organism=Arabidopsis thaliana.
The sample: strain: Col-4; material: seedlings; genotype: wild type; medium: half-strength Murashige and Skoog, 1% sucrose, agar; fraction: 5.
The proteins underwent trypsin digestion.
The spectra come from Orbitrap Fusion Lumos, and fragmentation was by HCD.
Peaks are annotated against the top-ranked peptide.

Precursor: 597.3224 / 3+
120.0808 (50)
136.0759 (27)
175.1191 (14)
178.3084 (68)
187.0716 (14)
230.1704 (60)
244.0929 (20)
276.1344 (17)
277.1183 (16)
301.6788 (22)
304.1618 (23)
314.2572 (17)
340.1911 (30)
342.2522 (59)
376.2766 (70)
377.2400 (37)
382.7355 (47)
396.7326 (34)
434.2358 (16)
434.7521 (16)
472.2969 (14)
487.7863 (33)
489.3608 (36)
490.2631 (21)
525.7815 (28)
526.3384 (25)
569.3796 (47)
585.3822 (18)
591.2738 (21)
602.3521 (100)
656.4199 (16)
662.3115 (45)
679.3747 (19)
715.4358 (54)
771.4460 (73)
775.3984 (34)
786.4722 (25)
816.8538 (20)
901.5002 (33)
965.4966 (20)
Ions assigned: y1 = 175.1191, y2 = 304.1618, y5 = 591.2738, y6 = 662.3115, y7 = 775.3984, b2 = 472.2969, b3 = 585.3822, b4 = 656.4199, b5 = 771.4460, immonium F = 120.0808, cleaved tag = 230.1704
Matches:
1) [+229.1629]-ELLADPFLAATDER - very high, 99%
Modifications: a TMT 6/10/11-plex tag on the N-terminus
Calculated monoisotopic mass: 1788.9461 Da
Precursor mass error: -0.4 ppm
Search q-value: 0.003
Neutral mass: 1788.945 Da
Residues whose order the peaks leave open: E1-L2, P6-F7, A10-D12